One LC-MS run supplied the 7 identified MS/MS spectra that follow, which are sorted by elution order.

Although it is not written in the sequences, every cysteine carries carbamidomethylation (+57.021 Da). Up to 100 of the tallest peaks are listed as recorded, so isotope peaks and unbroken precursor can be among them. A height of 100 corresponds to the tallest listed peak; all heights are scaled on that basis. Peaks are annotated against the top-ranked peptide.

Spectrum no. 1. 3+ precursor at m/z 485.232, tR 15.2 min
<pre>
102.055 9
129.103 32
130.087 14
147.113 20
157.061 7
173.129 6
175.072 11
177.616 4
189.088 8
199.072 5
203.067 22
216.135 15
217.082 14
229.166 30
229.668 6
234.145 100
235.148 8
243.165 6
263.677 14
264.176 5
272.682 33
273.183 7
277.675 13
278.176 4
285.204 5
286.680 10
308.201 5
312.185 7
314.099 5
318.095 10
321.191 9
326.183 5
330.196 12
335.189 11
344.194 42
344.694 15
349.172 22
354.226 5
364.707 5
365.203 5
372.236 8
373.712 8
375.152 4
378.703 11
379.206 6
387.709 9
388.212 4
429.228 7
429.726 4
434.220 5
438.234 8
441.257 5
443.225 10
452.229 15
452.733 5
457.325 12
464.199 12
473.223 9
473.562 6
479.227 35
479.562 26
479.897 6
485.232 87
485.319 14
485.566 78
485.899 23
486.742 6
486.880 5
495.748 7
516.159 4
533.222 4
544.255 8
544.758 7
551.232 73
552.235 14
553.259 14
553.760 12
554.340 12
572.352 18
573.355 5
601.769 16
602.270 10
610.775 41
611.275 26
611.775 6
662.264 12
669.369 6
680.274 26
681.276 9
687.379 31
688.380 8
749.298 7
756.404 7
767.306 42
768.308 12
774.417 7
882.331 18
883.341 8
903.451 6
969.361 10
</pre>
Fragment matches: 147.113 = y1 +K; 234.145 = y2 +S; 349.172 = y3 +D; 464.199 = y4 +D; 551.232 = y5 +S; 680.274 = y6 +E; 767.306 = y7 +S; 882.331 = y8 +D; 969.361 = y9 +S; 285.204 = b2 +RK; 372.236 = b3 +S; 243.165 = b4(2+) +L; 572.352 = b5 +S; 286.680 = b5(2+); 687.379 = b6 +D; 344.194 = b6(2+); 774.417 = b7 +S; 387.709 = b7(2+); 903.451 = b8 +E; 452.229 = b8(2+); 495.748 = b9(2+) +S; 553.259 = b10(2+) +D; 610.775 = b11(2+) +D; 129.103 = y1-H2O; 130.087 = y1-NH3; 216.135 = y2-H2O; 533.222 = y5-H2O; 662.264 = y6-H2O; 749.298 = y7-H2O; 375.152 = y7-H2O(2+); 354.226 = b3-H2O; 177.616 = b3-H2O(2+); 554.340 = b5-H2O; 277.675 = b5-H2O(2+); 669.369 = b6-H2O; 335.189 = b6-H2O(2+); 756.404 = b7-H2O; 378.703 = b7-H2O(2+); 443.225 = b8-H2O(2+); 544.255 = b10-H2O(2+); 601.769 = b11-H2O(2+); 479.227 = p-H2O(3+); 485.232 = p(3+); 175.072 = internal-SD-CO; 189.088 = internal-SE-CO; 199.072 = internal-SE-H2O; 203.067 = internal-SD; 217.082 = internal-SE; 318.095 = internal-SDD; 102.055 = immonium E; 235.148 = y2 M+1; 278.176 = b5-H2O(2+) M+1; 344.694 = b6(2+) M+1; 379.206 = b7-H2O(2+) M+1; 388.212 = b7(2+) M+1; 452.733 = b8(2+) M+1; 479.562 = p-H2O(3+) M+1; 479.897 = p-H2O(3+) M+2; 485.566 = p(3+) M+1; 485.899 = p(3+) M+2; 544.758 = b10-H2O(2+) M+1; 552.235 = y5 M+1; 553.760 = b10(2+) M+1; 573.355 = b5 M+1; 602.270 = b11-H2O(2+) M+1; 611.275 = b11(2+) M+1; 611.775 = b11(2+) M+2; 681.276 = y6 M+1; 688.380 = b6 M+1; 768.308 = y7 M+1; 883.341 = y8 M+1
Hits:
  RKSLSDSESDDSK - high, 99%
Share of listed intensity explained: 83%

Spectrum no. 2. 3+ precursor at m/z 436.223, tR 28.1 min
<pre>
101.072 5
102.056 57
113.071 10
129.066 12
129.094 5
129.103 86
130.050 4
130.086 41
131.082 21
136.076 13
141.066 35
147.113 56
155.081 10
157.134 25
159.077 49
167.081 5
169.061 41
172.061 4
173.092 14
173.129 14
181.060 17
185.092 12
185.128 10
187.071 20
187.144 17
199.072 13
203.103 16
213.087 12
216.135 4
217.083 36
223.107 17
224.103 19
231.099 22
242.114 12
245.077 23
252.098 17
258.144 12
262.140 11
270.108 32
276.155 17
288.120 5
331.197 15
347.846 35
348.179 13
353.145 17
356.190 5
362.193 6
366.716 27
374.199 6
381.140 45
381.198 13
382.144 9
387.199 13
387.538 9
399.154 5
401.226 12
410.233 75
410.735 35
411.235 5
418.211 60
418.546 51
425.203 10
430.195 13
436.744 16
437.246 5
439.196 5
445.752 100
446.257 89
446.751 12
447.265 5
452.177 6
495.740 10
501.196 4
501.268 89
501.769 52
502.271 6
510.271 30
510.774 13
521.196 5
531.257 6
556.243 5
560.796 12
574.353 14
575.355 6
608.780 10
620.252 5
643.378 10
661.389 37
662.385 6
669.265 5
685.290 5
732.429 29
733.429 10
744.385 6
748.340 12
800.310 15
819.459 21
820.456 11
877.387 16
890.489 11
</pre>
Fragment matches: 147.113 = y1 +K; 276.155 = y2 +E; 574.353 = y5 +KGL; 661.389 = y6 +S; 331.197 = y6(2+); 732.429 = y7 +A; 366.716 = y7(2+); 819.459 = y8 +S; 410.233 = y8(2+); 890.489 = y9 +A; 445.752 = y9(2+); 510.271 = y10(2+) +E; 560.796 = y11(2+) +T; 374.199 = y11(3+); 187.071 = b2 +EG; 288.120 = b3 +T; 129.103 = y1-H2O; 130.086 = y1-NH3; 258.144 = y2-H2O; 643.378 = y6-H2O; 401.226 = y8-H2O(2+); 501.268 = y10-H2O(2+); 169.061 = b2-H2O; 270.108 = b3-H2O; 399.154 = b4-H2O; 102.056 = a1; 159.077 = a2; 203.103 = internal-TE-CO; 213.087 = internal-TE-H2O; 216.135 = internal-SK; 231.099 = internal-TE; 410.735 = y8(2+) M+1; 411.235 = y8(2+) M+2; 446.257 = y9(2+) M+1; 501.769 = y10-H2O(2+) M+1; 502.271 = y10-H2O(2+) M+2; 510.774 = y10(2+) M+1; 575.355 = y5 M+1; 733.429 = y7 M+1; 820.456 = y8 M+1
Hits:
  EGTEASASKGLEK - high, 99%
Share of listed intensity explained: 59%

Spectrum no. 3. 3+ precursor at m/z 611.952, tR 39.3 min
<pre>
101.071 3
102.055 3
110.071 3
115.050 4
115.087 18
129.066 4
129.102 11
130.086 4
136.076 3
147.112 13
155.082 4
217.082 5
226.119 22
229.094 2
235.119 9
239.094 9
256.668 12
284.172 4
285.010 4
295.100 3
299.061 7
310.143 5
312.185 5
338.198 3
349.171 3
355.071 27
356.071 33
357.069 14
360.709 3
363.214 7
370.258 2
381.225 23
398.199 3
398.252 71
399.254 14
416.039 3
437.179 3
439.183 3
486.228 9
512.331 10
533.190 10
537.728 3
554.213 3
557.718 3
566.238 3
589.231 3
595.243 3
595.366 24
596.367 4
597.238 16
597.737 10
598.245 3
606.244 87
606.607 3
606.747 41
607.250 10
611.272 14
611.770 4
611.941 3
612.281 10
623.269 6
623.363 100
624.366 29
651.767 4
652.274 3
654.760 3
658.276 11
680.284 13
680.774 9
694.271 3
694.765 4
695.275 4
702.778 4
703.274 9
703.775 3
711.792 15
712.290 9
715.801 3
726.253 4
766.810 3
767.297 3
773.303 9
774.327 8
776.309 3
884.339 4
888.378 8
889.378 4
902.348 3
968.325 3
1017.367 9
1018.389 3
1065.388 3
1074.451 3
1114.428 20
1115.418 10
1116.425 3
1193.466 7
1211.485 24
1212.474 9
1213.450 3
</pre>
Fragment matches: 147.112 = y1 +K; 349.171 = y3 +SD; 486.228 = y4 +H; 658.276 = y6 +GD; 773.303 = y7 +D; 902.348 = y8 +E; 1017.367 = y9 +D; 1114.428 = y10 +P; 557.718 = y10(2+); 1211.485 = y11 +P; 606.244 = y11(2+); 398.252 = b3 +RIQ; 623.363 = b5 +PQ; 312.185 = b5(2+); 360.709 = b6(2+) +P; 129.102 = y1-H2O; 130.086 = y1-NH3; 884.339 = y8-H2O; 1193.466 = y11-H2O; 597.238 = y11-H2O(2+); 774.327 = y14-NH3(2+); 381.225 = b3-NH3; 370.258 = a3; 595.366 = a5; 226.119 = internal-QP; 439.183 = internal-PPDE; 554.213 = internal-PPDED; 101.071 = immonium Q; 102.055 = immonium E; 110.071 = immonium H; 399.254 = b3 M+1; 596.367 = a5 M+1; 597.737 = y11-H2O(2+) M+1; 606.747 = y11(2+) M+1; 607.250 = y11(2+) M+2; 624.366 = b5 M+1
Hits:
  RIQPQPPDEDGDHSDK - high, 99%
Share of listed intensity explained: 60%

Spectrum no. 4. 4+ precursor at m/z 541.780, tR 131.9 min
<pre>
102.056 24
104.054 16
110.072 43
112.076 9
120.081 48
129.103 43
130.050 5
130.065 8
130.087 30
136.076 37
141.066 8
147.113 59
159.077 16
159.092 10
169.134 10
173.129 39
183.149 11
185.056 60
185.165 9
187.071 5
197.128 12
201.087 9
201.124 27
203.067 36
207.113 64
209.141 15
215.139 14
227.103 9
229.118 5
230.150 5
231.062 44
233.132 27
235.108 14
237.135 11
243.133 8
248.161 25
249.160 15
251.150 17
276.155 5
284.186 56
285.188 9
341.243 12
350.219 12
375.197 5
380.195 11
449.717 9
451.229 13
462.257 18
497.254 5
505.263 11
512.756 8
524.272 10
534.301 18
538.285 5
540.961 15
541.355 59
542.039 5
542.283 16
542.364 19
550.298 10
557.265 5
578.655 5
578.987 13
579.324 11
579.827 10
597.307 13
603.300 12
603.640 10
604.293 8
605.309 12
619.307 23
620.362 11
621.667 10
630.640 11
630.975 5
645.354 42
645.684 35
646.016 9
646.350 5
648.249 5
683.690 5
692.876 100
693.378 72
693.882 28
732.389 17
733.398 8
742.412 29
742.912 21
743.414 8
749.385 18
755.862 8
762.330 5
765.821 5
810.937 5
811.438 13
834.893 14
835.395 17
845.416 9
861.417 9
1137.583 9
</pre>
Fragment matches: 147.113 = y1 +K; 248.161 = y2 +T; 692.876 = y12(2+); 462.257 = y12(3+); 742.412 = y13(2+) +V; 810.937 = y14(2+) +H; 578.655 = y15(3+) +I; 621.667 = y16(3+) +E; 645.354 = y17(3+) +A; 683.690 = y18(3+) +D; 231.062 = b2 +DD; 129.103 = y1-H2O; 130.087 = y1-NH3; 230.150 = y2-H2O; 762.330 = b7-H2O; 203.067 = a2; 350.219 = internal-IHV; 380.195 = internal-EIH; 451.229 = internal-AEIH; 102.056 = immonium E; 110.072 = immonium H; 645.684 = y17(3+) M+1; 646.016 = y17(3+) M+2; 646.350 = y17(3+) M+3; 693.378 = y12(2+) M+1; 693.882 = y12(2+) M+2; 742.912 = y13(2+) M+1; 743.414 = y13(2+) M+2
Hits:
  DDAEIHVPEEQAARELITK - high, 99%
Share of listed intensity explained: 41%
Likely interfering peptide: MSGGWELELNGTEAK/3 at m/z 541.26, with 505.263 = y5; 619.307 = y6; 648.249 = b6; 732.389 = y7

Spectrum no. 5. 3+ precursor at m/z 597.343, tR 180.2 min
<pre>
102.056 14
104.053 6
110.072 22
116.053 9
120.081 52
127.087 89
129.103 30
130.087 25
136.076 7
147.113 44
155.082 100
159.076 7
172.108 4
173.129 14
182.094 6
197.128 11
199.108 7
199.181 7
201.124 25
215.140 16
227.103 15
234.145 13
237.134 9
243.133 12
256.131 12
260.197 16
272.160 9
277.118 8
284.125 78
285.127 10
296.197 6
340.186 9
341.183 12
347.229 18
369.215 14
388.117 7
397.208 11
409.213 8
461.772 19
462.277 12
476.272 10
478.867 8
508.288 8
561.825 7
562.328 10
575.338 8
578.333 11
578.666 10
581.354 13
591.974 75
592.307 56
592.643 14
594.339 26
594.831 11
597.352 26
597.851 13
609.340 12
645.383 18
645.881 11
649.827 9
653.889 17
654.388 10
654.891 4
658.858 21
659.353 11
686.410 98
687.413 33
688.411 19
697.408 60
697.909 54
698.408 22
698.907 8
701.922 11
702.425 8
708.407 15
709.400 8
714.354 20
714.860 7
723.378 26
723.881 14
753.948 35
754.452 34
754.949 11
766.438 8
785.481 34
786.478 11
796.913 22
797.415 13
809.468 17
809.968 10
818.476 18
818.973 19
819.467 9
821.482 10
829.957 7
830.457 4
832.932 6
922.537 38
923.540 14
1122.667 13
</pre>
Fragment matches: 147.113 = y1 +K; 260.197 = y2 +I; 347.229 = y3 +S; 476.272 = y4 +E; 686.410 = y6 +PL; 785.481 = y7 +V; 922.537 = y8 +H; 461.772 = y8(2+); 561.825 = y10(2+) +SI; 653.889 = y12(2+) +LA; 697.408 = y13(2+) +S; 753.948 = y14(2+) +L; 818.476 = y15(2+) +E; 578.333 = y16(3+) +P; 155.082 = b2 +GP; 284.125 = b3 +E; 397.208 = b4 +L; 129.103 = y1-H2O; 130.087 = y1-NH3; 645.383 = y12-NH3(2+); 809.468 = y15-H2O(2+); 127.087 = a2; 256.131 = a3; 369.215 = a4; 159.076 = internal-AS; 173.129 = internal-LS-CO; 197.128 = internal-VP; 199.108 = internal-PE-CO; 201.124 = internal-LS; 215.140 = internal-EL-CO; 227.103 = internal-PE; 237.134 = internal-HV; 243.133 = internal-EL; 272.160 = internal-SLA; 340.186 = internal-PEL; 102.056 = immonium E; 110.072 = immonium H; 285.127 = b3 M+1; 462.277 = y8(2+) M+1; 578.666 = y16(3+) M+1; 645.881 = y12-NH3(2+) M+1; 654.388 = y12(2+) M+1; 654.891 = y12(2+) M+2; 687.413 = y6 M+1; 688.411 = y6 M+2; 697.909 = y13(2+) M+1; 698.408 = y13(2+) M+2; 698.907 = y13(2+) M+3; 754.452 = y14(2+) M+1; 754.949 = y14(2+) M+2; 786.478 = y7 M+1; 809.968 = y15-H2O(2+) M+1; 818.973 = y15(2+) M+1; 819.467 = y15(2+) M+2; 923.540 = y8 M+1
Hits:
  GPELSLASIHVPLESIK - high, 99%
Share of listed intensity explained: 66%

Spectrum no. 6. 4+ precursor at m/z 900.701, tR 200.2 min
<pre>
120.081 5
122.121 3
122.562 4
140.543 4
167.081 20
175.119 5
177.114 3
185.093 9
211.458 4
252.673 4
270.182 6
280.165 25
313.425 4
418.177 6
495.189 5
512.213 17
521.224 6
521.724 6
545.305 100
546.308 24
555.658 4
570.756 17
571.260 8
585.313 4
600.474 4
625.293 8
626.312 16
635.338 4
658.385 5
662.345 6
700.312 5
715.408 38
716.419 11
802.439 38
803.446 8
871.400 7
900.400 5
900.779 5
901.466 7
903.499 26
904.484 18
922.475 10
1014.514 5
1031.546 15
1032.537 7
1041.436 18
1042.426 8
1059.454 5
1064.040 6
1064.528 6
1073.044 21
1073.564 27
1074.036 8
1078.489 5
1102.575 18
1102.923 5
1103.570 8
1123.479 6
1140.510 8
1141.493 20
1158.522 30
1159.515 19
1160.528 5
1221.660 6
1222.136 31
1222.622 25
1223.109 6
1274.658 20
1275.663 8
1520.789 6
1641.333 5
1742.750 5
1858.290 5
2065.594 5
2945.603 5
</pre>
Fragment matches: 175.119 = y1 +R; 545.305 = y5; 658.385 = y6 +L; 715.408 = y7 +G; 802.439 = y8 +S; 903.499 = y9 +T; 1031.546 = y10 +Q; 1102.575 = y11 +A; 1274.658 = y13 +TA; 1520.789 = y15 +FV; 1073.044 = y21(2+); 418.177 = b4; 700.312 = b7 +PAN; 1059.454 = b11; 1158.522 = b12 +V; 1014.514 = y10-NH3; 1064.040 = y21-H2O(2+); 1064.528 = y21-NH3(2+); 1041.436 = b11-H2O; 1042.426 = b11-NH3; 1140.510 = b12-H2O; 1141.493 = b12-NH3; 167.081 = internal-SP-H2O; 185.093 = internal-SP; 512.213 = internal-PDNNA; 625.293 = internal-PDNNAL; 120.081 = immonium F; 546.308 = y5 M+1; 803.446 = y8 M+1; 1103.570 = y11 M+1; 1275.663 = y13 M+1
Hits:
  LGCSPANGNSTVPSLPDNNALFVTAAQTSGLPSSVR - fairly high, 90%
Share of listed intensity explained: 58%

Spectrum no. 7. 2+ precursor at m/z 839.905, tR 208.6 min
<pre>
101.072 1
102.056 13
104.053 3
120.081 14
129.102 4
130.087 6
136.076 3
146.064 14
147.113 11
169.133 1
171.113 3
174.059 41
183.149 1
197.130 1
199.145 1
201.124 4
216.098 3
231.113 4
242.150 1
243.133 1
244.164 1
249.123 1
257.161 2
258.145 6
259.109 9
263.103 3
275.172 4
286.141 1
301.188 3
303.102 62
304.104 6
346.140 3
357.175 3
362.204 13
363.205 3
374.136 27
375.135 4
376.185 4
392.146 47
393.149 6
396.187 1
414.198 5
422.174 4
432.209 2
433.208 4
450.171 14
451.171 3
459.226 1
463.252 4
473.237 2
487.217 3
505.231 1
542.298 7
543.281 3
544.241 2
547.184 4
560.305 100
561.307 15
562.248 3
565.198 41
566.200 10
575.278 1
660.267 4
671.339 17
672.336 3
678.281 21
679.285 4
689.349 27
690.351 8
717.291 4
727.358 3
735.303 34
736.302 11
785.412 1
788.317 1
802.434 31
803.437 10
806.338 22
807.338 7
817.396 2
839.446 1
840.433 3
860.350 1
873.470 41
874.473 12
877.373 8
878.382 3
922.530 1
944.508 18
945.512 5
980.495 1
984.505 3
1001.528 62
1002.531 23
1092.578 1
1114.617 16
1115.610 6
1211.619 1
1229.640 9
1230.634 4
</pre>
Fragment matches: 147.113 = y1 +K; 275.172 = y2 +Q; 362.204 = y3 +S; 463.252 = y4 +T; 560.305 = y5 +P; 689.349 = y6 +E; 802.434 = y7 +L; 873.470 = y8 +A; 944.508 = y9 +A; 1001.528 = y10 +G; 1114.617 = y11 +L; 1229.640 = y12 +D; 174.059 = b1 +[Acetyl]-M; 303.102 = b2 +E; 450.171 = b3 +F; 565.198 = b4 +D; 678.281 = b5 +L; 735.303 = b6 +G; 806.338 = b7 +A; 877.373 = b8 +A; 129.102 = y1-H2O; 130.087 = y1-NH3; 257.161 = y2-H2O; 258.145 = y2-NH3; 542.298 = y5-H2O; 543.281 = y5-NH3; 671.339 = y6-H2O; 785.412 = y7-NH3; 984.505 = y10-NH3; 1211.619 = y12-H2O; 547.184 = b4-H2O; 660.267 = b5-H2O; 717.291 = b6-H2O; 146.064 = a1; 422.174 = a3; 171.113 = internal-LG; 216.098 = internal-SQ; 242.150 = internal-LGA; 243.133 = internal-LE; 263.103 = internal-FD; 286.141 = internal-DLG; 357.175 = internal-DLGA; 374.136 = internal-EFD-H2O; 376.185 = internal-FDL; 392.146 = internal-EFD; 414.198 = internal-PTSQ; 433.208 = internal-FDLG; 505.231 = internal-EFDL; 101.072 = immonium Q; 102.056 = immonium E; 104.053 = immonium M; 120.081 = immonium F; 304.104 = b2 M+1; 363.205 = y3 M+1; 393.149 = internal-EFD M+1; 451.171 = b3 M+1; 561.307 = y5 M+1; 566.200 = b4 M+1; 679.285 = b5 M+1; 690.351 = y6 M+1; 736.302 = b6 M+1; 803.437 = y7 M+1; 807.338 = b7 M+1; 874.473 = y8 M+1; 878.382 = b8 M+1; 945.512 = y9 M+1; 1002.531 = y10 M+1; 1115.610 = y11 M+1; 1230.634 = y12 M+1
Hits:
  [Acetyl]-MEFDLGAALEPTSQK - high, 99%
Share of listed intensity explained: 93%

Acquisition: The sample derives from Homo sapiens. Experimental condition: material: colorectal tissue, microdissected cells (FFPE); clinical group: cancer. The enzyme used for digestion was trypsin. Precursors were fragmented using HCD.